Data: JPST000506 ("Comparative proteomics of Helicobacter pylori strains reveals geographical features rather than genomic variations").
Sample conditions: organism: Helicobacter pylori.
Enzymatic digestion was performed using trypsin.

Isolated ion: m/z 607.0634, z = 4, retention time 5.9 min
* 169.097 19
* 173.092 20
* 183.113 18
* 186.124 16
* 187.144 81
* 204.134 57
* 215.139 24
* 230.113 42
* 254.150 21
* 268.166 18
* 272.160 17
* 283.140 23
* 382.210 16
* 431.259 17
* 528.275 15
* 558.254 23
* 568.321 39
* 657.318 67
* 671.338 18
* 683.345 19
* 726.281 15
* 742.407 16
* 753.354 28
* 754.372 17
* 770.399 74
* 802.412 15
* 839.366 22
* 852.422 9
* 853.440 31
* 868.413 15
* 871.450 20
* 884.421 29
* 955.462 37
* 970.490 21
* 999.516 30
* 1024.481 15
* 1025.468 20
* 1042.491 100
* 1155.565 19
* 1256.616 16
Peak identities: 204.134 y2 | 431.259 y4 | 568.321 y5 | 683.345 y6 | 884.421 y8 | 955.462 y9 | 1042.491 y10 | 1155.565 y11 | 1256.616 y12 | 528.275 b5 | 657.318 b6 | 770.399 b7 | 871.450 b8 | 999.516 b9 | 753.354 y7-NH3 | 1024.481 y10-H2O | 1025.468 y10-NH3 | 382.210 b4-NH3 | 853.440 b8-H2O | 186.124 a2 | 742.407 a7 | 173.092 internal AT | 187.144 internal IT-CO | 215.139 internal IT | 230.113 internal TQ | 254.150 internal VAT-H2O | 272.160 internal VAT
Interpretation: [+57.0215]-VGGKEEITQVATISANSDHNIGK
Confidence in the match: likely
Observed mass: 2424.224 Da